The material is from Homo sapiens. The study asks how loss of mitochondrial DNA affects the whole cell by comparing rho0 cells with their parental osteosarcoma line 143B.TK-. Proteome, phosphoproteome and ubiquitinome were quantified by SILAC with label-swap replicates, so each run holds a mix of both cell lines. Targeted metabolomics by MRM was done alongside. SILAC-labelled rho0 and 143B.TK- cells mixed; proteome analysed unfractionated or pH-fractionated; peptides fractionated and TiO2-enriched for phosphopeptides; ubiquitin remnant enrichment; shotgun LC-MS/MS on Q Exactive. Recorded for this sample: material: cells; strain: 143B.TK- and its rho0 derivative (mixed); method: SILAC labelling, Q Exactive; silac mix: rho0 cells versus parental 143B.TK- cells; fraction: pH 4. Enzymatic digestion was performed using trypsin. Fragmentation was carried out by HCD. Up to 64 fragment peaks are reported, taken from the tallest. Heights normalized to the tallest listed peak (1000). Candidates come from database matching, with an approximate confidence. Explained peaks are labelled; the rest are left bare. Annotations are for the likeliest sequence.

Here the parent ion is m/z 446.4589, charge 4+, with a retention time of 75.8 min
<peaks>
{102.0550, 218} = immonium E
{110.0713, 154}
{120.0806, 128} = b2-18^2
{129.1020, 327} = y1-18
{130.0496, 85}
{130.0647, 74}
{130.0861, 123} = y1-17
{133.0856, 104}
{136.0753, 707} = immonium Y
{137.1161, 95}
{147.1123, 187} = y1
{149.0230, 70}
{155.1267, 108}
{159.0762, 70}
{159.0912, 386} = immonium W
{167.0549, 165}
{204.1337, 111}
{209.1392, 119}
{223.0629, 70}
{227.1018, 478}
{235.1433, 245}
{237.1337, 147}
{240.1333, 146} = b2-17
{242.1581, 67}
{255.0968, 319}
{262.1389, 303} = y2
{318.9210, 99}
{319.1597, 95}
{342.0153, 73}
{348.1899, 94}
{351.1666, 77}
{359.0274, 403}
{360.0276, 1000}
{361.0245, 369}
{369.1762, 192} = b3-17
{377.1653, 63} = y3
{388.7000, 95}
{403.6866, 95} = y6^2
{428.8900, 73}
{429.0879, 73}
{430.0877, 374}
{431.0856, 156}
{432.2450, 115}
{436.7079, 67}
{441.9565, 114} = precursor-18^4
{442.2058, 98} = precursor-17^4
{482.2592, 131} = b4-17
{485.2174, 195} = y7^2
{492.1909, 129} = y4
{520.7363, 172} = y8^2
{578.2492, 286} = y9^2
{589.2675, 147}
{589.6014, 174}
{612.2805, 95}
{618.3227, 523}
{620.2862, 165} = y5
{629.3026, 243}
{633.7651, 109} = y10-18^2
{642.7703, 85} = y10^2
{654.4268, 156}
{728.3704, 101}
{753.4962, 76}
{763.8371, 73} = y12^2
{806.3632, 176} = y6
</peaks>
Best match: QKELEDAYWKDDDK
Assignment confidence: 99%
Modifications: none
Chemical formula: C78H115N19O29
Calculated mass: 1781.8108 Da
Error: -2.4 ppm
Matched intensity: 39%
Cleavages seen: 11 of 13
Protein: Coiled-coil domain-containing protein 124 (CCDC124, Q96CT7)
Location: 31-44
Residues whose order the peaks leave open: Q1-K2, E3-L4